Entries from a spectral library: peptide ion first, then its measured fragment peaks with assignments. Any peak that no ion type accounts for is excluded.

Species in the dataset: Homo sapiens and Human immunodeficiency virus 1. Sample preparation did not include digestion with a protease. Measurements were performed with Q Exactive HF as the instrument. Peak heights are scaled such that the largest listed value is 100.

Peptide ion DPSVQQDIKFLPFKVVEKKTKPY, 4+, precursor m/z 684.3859
195.077 <3.5> "b2-H2O+"
213.087 <9.0> "b2+"
226.155 <3.7> "int(KP)"
279.134 <20.9> "y2+"
282.109 <10.9> "b3-H2O+"
300.119 <7.8> "b3+"
381.177 <5.6> "b4-H2O+"
636.372 <4.9> "y5+"
764.468 <3.9> "y6+"
893.508 <3.6> "y7+"
992.576 <8.1> "y8+"
1091.646 <3.6> "y9+"
1367.755 <22.4> "parent++"
1463.861 <40.6> "y12+"
1724.012 <19.0> "y14+"
1852.110 <13.5> "y15+"
1965.186 <17.9> "y16+"
2080.210 <4.7> "y17+"
2208.278 <10.3> "y18+"
2318.312 <46.3> "y19-H2O+"
2336.336 <46.4> "y19+"
2435.402 <31.2> "y20+"
2504.420 <4.7> "y21-H2O+"
2522.435 <100.0> "y21+"
2619.489 <37.7> "y22+"
Posterior probability: 0.99

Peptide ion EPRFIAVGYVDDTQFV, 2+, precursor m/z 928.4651
136.076 <48.0> "imm. Y"
217.082 <15.4> "int(DT)"
230.114 <43.8> "int(TQ)"
265.155 <72.9> "y2+"
314.098 <13.5> "int(DDT-H2O)"
330.129 <18.8> "int(VDD)"
332.109 <21.7> "int(DDT)"
375.202 <27.4> "y3-H2O+"
585.350 <13.6> "int(PRFIA)"
625.345 <15.5> "b5-H2O+"
643.356 <35.1> "b5+"
684.419 <28.4> "int(PRFIAV)"
696.382 <15.0> "b6-H2O+"
714.392 <40.4> "b6+"
785.466 <16.6> "a7+"
795.450 <74.7> "b7-H2O+"
813.461 <100.0> "b7+"
852.471 <28.5> "b8-H2O+"
870.482 <27.9> "b8+"
1015.536 <52.5> "b9-H2O+"
1033.545 <80.3> "b9+"
1104.618 <23.6> "a10+"
1114.602 <46.9> "b10-H2O+"
1132.612 <71.2> "b10+"
1229.628 <12.8> "b11-H2O+"
1247.641 <41.7> "b11+"
1344.654 <17.7> "b12-H2O+"
1362.671 <43.6> "b12+"
1445.703 <33.7> "b13-H2O+"
1463.711 <32.1> "b13+"
1573.764 <23.7> "b14-H2O+"
1591.772 <56.9> "b14+"
1720.832 <17.2> "b15-H2O+"
Posterior probability: 0.99

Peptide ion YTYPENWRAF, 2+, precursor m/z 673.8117
102.055 <2.0> "imm. E"
120.081 <18.8> "imm. F"
136.075 <73.7> "imm. Y"
166.086 <4.1> "y1+"
199.108 <2.4> "int(PE-CO)"
209.092 <2.4> "int(PE-H2O)"
227.103 <3.3> "int(PE)"
237.123 <17.0> "y2+"
247.108 <19.3> "b2-H2O+"
265.118 <12.9> "b2+"
393.224 <2.5> "y3+"
410.171 <7.6> "b3-H2O+"
579.303 <3.8> "y4+"
693.346 <9.4> "y5+"
822.389 <7.7> "y6+"
902.415 <2.2> "y7-NH3+"
919.441 <100.0> "y7+"
1082.504 <29.6> "y8+"
1183.549 <2.6> "y9+"
Posterior probability: 0.99